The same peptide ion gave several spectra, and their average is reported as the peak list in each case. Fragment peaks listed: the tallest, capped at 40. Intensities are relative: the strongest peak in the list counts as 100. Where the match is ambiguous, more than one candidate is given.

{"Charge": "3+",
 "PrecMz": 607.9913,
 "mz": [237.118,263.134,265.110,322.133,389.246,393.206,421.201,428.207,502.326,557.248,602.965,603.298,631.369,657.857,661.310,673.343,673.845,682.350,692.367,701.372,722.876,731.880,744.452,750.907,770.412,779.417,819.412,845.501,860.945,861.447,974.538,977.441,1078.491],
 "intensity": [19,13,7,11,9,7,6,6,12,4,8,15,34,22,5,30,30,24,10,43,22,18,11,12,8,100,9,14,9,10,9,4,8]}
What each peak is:
779.417: y14++
701.372: y12++
631.369: y5
657.857: y11++
237.118: a2
845.501: y7
502.326: y4
750.907: y13++
322.133: b3
744.452: y6
861.447: y15++ M+1
692.367: y12-H2O++
974.538: y8
860.945: y15++
389.246: y3
770.412: y14-H2O++
1078.491: b10
393.206: a4
428.207: internal SPDK
421.201: b4
977.441: b9
Hits: {"TYGVSPDKETIEILTR": "99%"}
Mods: none
Residues the ladder does not order: P6-K8, L14-R16

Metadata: The sample material stems from Zea mays. Precursors were fragmented using CID.